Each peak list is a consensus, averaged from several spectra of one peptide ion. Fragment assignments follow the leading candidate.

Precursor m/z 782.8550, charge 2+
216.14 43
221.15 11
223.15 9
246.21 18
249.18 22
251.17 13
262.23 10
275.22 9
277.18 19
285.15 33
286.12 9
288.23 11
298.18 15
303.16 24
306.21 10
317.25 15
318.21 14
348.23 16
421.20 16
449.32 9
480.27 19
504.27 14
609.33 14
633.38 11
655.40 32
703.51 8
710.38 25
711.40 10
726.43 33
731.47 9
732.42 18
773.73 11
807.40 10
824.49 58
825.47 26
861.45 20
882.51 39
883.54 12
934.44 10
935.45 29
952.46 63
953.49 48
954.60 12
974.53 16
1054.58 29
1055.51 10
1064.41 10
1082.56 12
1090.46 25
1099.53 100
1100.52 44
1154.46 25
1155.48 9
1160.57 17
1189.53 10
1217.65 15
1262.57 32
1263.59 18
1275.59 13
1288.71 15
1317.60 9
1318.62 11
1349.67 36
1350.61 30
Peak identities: 246.21 = y2+ +AR, 317.25 = y3+ +A, 480.27 = y4+ +Y, 609.33 = y5+ +E, 710.38 = y6+ +T, 824.49 = y7+ +N, 952.46 = y8+ +Q, 1099.53 = y9+ +F, 1262.57 = y10+ +Y, 1349.67 = y11+ +S, 732.42 = y12++ +N, 216.14 = b2+ +TN, 303.16 = b3+ +S, 807.40 = y7-NH3+, 934.44 = y8-H2O+, 935.45 = y8-NH3+, 1082.56 = y9-NH3+, 285.15 = b3-H2O+, 275.22 = a3+, 773.73 = precursor-H2O++, 711.40 = y6+ 13C, 825.47 = y7+ 13C, 953.49 = y8+ 13C, 1100.52 = y9+ 13C, 1263.59 = y10+ 13C, 1350.61 = y11+ 13C
Proposed peptide: TNSYFQNTEYAAR (99%)
Modifications: none
Formula: C68H97N19O24
Monoisotopic mass: 1563.6954 Da

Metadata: The biological material was derived from Escherichia coli. The method of fragmentation was HCD. Low-resolution MS/MS; allow 0.5 m/z on fragment masses.